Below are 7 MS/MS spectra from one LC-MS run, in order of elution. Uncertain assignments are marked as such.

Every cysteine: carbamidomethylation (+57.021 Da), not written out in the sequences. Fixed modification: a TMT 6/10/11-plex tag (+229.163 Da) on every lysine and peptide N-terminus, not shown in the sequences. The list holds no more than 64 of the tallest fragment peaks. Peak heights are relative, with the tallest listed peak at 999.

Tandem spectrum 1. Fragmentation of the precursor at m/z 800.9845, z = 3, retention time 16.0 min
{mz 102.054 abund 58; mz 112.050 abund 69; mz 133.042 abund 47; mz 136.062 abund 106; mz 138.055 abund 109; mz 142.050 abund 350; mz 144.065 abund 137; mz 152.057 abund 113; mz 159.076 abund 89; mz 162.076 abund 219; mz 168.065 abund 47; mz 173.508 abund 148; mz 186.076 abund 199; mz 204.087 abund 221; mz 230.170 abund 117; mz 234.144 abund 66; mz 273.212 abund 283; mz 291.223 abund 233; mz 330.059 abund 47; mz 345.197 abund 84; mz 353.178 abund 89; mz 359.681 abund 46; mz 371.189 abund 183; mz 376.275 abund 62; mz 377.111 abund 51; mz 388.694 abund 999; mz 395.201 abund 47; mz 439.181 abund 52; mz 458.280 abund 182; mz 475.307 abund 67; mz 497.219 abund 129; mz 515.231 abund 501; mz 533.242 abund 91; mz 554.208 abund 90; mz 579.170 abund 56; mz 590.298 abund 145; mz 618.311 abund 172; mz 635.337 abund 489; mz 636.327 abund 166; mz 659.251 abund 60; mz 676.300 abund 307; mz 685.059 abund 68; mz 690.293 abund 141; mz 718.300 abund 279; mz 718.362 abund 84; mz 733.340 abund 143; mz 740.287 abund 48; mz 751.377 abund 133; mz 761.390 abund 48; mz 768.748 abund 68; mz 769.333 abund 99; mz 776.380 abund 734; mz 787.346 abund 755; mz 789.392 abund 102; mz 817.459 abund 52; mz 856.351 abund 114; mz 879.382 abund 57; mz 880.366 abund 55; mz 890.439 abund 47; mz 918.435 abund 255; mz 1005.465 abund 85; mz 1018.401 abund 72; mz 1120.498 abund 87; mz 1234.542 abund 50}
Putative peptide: no reliable match
Observed mass: 2399.932 Da

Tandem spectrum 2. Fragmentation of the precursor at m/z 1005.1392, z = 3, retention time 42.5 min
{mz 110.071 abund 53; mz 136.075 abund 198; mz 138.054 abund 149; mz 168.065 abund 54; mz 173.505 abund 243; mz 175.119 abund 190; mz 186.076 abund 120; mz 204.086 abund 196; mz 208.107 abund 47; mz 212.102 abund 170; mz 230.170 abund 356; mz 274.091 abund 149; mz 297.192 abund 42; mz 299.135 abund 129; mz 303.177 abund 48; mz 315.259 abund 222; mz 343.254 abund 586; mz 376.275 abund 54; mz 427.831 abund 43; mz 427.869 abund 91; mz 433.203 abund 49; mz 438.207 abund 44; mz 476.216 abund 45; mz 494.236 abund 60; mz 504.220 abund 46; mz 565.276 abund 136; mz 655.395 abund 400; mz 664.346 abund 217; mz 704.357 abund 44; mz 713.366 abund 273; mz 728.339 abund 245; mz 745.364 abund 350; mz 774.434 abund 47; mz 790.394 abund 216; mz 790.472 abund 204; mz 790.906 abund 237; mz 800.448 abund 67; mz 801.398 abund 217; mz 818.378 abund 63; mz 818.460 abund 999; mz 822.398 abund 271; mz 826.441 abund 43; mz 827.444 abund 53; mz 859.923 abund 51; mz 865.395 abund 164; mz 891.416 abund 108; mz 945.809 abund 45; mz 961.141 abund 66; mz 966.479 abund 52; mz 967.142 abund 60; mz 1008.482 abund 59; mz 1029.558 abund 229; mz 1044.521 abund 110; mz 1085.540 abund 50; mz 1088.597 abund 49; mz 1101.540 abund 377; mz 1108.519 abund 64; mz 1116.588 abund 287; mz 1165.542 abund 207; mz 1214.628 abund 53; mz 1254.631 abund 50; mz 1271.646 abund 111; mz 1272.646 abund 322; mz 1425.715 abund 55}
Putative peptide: LPNTYPNSSS[+79.9663]PGPGGLGGSVHYATM[+15.9949]AR (0.80); alternatively LPNTYPNSS[+79.9663]SPGPGGLGGSVHYATM[+15.9949]AR (0.15)
The doubt is over which residue is modified.
Protein: Dedicator of cytokinesis protein 7 (DOCK7, Q96N67); Observed mass: 3012.396 Da
Ion assignments, taking the likeliest candidate: b5 818.460, b1 343.254, b4 655.395, y11-CH4SO 1101.540, tag ion 230.170, y15²⁺ 745.364, b10-H3PO4 1272.646, b8 1116.588, y15-CH4SO²⁺ 713.366, y17²⁺ 822.398, y6 728.339, b7 1029.558, a1 315.259, y7-CH4SO 801.398, y11 1165.542, immonium Y 136.075, y1 175.119, internal PN 212.102, y7 865.395, y5 565.276, internal PNS 299.135, y13-CH4SO 1271.646, y10-CH4SO 1044.521, b5-H2O 800.448, y10 1108.519, y4 494.236, y15-CH4SO 1425.715, y12-CH4SO 1214.628, immonium H 110.071, y7²⁺ 433.203, a8 1088.597, internal PNTY 476.216

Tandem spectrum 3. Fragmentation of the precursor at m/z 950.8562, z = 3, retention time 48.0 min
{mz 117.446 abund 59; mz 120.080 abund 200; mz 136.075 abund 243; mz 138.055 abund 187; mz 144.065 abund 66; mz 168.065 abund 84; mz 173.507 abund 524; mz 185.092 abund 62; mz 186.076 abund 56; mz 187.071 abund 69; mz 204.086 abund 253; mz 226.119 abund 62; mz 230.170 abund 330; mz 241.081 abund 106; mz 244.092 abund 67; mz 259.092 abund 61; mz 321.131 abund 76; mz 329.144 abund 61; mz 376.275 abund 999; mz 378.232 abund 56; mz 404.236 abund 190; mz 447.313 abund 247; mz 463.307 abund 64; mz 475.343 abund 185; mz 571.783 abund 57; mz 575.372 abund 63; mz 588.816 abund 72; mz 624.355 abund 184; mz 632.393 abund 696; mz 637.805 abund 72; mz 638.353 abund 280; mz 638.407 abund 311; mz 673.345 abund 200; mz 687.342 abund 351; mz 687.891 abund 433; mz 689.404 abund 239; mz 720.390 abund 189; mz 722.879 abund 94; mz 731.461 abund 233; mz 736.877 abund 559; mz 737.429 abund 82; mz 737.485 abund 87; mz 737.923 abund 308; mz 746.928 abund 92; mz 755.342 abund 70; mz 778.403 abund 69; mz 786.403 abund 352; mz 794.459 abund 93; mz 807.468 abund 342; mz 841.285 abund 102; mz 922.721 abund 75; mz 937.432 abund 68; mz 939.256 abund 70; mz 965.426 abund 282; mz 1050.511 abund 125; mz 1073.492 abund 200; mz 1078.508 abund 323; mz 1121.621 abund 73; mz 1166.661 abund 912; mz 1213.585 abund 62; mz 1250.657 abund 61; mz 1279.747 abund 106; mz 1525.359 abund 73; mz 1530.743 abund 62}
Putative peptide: SPRPAS[+79.9663]PASNVVVLPSGSTVYVK (0.75); alternatively S[+79.9663]PRPASPASNVVVLPSGSTVYVK (0.15)
The doubt is over which residue is modified.
Protein: BRCA2-interacting transcriptional repressor EMSY (EMSY, Q7Z589); Observed mass: 2849.547 Da
Ion assignments, taking the likeliest candidate: y1 376.275, y9 1166.661, b12²⁺ 736.877, b12-H3PO4²⁺ 687.891, b13²⁺ 786.403, b11²⁺ 687.342, b6-H3PO4 807.468, tag ion 230.170, y3 638.407, b11-H3PO4²⁺ 638.353, immonium Y 136.075, b6-H3PO4²⁺ 404.236, y2 475.343, y10 1279.747, b13-H3PO4²⁺ 737.429, b10²⁺ 637.805, b10-H3PO4²⁺ 588.816, internal PS 185.092, internal PSGS 329.144, b9-H2O²⁺ 571.783

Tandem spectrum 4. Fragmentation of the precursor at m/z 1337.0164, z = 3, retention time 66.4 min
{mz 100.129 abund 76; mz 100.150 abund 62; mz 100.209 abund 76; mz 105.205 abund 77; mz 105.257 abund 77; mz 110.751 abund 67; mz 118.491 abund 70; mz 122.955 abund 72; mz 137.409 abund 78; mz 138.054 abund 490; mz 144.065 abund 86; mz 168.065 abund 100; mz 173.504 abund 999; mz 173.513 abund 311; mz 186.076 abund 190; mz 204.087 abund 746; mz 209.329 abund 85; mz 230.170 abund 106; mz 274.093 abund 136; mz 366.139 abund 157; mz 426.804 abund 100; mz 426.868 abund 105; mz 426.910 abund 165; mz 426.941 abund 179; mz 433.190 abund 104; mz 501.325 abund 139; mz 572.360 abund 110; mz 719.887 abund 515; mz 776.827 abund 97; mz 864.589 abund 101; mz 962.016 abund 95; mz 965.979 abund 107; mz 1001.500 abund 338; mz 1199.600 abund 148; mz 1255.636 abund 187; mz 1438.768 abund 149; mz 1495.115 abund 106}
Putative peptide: not identified
Observed mass: 4008.027 Da

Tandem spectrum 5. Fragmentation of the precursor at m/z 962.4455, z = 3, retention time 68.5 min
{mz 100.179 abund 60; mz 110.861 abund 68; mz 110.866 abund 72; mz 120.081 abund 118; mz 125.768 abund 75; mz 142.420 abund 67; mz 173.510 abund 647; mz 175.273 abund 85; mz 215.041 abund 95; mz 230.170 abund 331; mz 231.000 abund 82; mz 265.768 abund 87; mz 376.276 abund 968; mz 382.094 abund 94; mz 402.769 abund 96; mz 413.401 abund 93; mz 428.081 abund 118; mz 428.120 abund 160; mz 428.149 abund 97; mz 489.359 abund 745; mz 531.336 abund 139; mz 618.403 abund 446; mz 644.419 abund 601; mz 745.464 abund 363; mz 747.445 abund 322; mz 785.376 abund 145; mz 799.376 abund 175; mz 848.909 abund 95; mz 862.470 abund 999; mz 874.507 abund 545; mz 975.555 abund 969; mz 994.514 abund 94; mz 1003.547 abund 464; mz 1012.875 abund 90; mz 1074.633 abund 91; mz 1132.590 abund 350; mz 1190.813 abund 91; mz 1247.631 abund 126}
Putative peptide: TSLITEEEDS[+79.9663]TS[+79.9663]EVLDEELK (0.45); alternatively TSLITEEEDST[+79.9663]S[+79.9663]EVLDEELK (0.30); alternatively TSLITEEEDS[+79.9663]T[+79.9663]SEVLDEELK (0.20)
The doubt is over which residue is modified.
Protein: Soluble lamin-associated protein of 75 kDa (FAM169A, Q9Y6X4); Observed mass: 2884.315 Da
Ion assignments, taking the likeliest candidate: y5 862.470, y6 975.555, y1 376.276, y2 489.359, b4 644.419, b6 874.507, b7 1003.547, y3 618.403, b5 745.464, b8 1132.590, tag ion 230.170, y4 747.445, b3 531.336, b9 1247.631, y7 1074.633

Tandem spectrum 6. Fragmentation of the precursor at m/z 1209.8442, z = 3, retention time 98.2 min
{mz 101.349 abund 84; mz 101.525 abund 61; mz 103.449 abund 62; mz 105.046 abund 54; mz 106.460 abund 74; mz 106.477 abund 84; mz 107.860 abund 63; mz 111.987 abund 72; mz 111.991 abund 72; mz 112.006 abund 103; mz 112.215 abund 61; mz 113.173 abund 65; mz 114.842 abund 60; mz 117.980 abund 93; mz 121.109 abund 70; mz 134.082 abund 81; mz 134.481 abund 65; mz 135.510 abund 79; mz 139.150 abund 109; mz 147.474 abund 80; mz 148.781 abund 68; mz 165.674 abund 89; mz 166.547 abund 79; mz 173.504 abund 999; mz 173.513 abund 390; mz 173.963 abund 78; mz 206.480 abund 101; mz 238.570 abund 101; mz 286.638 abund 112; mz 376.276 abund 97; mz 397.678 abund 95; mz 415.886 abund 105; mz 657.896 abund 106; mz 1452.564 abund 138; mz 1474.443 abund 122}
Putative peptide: no confident match
Observed mass: 3626.511 Da

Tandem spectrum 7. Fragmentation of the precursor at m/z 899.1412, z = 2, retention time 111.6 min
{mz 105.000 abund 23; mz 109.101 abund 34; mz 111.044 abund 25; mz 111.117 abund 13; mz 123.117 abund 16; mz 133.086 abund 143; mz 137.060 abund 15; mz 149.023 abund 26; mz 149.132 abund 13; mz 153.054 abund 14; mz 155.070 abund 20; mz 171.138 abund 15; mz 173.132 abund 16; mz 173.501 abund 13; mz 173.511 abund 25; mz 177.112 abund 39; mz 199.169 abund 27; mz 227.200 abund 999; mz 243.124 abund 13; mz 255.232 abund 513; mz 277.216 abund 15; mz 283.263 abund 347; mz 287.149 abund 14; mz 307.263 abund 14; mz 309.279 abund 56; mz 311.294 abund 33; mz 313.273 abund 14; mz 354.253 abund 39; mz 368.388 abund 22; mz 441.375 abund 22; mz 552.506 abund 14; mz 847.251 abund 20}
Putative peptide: no peptide assigned
Observed mass: 1796.268 Da

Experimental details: The biological material was derived from Homo sapiens. Sample conditions: material: pituitary tumour tissue; clinical group: non-functioning pituitary tumour; extract: TiO2 phosphopeptide enrichment; tmt channels: non-invasive/non-recurrent (126), invasive (127, 129), recurrent (130); fraction: bRPLC fraction 8. Digestion was done with trypsin. MS instrument: LTQ Orbitrap | fragmentation: HCD.